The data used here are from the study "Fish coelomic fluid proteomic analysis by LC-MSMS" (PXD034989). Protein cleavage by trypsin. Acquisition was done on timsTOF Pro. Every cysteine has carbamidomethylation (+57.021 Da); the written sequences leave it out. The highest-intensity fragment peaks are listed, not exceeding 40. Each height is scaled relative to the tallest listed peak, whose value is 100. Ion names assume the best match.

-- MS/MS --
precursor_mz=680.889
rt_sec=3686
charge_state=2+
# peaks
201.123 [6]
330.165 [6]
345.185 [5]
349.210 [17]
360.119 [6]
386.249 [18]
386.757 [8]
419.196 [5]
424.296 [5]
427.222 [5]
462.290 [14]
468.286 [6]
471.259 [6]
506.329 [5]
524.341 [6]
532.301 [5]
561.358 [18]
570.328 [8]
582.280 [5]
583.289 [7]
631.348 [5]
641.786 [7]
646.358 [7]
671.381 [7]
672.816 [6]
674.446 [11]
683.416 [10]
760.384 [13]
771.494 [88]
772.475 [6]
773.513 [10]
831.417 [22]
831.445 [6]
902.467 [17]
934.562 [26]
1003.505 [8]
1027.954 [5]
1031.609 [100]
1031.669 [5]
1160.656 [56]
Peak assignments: {"y3": 349.210, "y4": 462.290, "y5": 561.358, "y6": 674.446, "y7": 771.494, "y7++": 386.249, "y8": 934.562, "y9": 1031.609, "y10": 1160.656, "b2": 201.123, "b3": 330.165, "b4": 427.222, "internal PYPL": 471.259, "internal PLVIT": 524.341, "internal PYPLV": 570.328, "internal PYPLVI": 683.416}
Likeliest peptide: TVEPYPLVITTK (prob. 0.99)
Modified residues: none
Elemental formula: C64H105N13O19
Intensity explained: 68%
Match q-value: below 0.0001
Residues whose order the peaks leave open: T1-V2, T10-K12